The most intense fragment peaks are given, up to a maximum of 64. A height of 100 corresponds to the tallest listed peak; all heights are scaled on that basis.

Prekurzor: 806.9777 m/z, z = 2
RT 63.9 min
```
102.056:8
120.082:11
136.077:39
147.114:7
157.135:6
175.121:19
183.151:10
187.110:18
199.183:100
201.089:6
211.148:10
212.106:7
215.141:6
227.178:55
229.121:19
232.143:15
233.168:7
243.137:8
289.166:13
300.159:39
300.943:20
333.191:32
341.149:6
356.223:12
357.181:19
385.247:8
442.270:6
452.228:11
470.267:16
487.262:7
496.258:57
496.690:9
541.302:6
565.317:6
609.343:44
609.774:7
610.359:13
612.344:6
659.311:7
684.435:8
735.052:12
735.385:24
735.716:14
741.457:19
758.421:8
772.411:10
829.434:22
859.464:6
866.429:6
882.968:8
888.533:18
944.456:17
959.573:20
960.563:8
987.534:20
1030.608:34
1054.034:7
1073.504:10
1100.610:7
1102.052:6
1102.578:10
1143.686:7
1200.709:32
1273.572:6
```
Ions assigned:
120.082 immonium F
147.114 y1
229.121 b2
300.159 b3
357.181 internal DAIG
442.270 a5
470.267 b5
684.435 y6
741.457 y7
888.533 y8
959.573 y9
1030.608 y10
1143.686 y11
1200.709 y12
Sequence: IDAIGIAAFGPIDIVK
Assignment confidence: 99%
Next best: none
Mods: none
Theoretical neutral mass: 1611.9236 Da
Share of listed intensity explained: 25%
Bond coverage: 10 of 15
Measured neutral mass: 1611.941 Da
Specificity: one end was not made by the enzyme

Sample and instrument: The proteins were cleaved with trypsin. Instrument: Q Exactive HF-X; fragmentation: HCD.